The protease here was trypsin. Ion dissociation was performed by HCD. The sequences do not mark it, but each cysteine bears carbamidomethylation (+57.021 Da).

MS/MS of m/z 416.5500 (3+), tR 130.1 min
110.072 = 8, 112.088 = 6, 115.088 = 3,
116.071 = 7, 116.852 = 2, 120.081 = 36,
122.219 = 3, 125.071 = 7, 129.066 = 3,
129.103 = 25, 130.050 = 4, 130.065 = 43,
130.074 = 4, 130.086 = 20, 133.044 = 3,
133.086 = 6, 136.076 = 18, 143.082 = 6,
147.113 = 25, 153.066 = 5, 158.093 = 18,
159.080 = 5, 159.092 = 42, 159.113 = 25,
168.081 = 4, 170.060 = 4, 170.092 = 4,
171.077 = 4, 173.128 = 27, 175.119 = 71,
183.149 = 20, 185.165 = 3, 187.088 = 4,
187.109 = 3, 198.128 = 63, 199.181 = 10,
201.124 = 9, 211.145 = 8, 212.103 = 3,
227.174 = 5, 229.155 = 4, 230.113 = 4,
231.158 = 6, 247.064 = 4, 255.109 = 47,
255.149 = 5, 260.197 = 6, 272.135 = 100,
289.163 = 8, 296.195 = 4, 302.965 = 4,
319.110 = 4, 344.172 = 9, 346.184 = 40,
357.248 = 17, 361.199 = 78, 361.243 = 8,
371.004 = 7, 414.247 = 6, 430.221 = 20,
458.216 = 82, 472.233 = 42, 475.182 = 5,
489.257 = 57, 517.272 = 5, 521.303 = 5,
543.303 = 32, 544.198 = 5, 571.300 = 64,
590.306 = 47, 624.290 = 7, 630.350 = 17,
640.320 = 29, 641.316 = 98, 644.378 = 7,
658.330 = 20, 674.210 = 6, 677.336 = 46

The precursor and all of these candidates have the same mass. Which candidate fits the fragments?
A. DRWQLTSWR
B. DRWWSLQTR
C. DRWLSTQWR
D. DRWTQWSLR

C
Per candidate, the matched b and y ions number 4 for A, 3 for B, 9 for C and 3 for D.

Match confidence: near certain
Fragment assignments: 112.088 is imm R-NH3, 158.093 is y1-NH3, 159.092 is imm W, 173.128 is int. LS-CO, 175.119 is y1, 201.124 is int. LS, 212.103 is int. TQ-H2O, 230.113 is int. TQ, 255.109 is b2-NH3, 272.135 is b2, 344.172 is y2-NH3, 361.199 is y2, 430.221 is a3, 458.216 is b3, 472.233 is y3-NH3, 489.257 is y3, 543.303 is a4, 571.300 is b4, 590.306 is y4, 640.320 is b5-H2O, 658.330 is b5, 677.336 is y5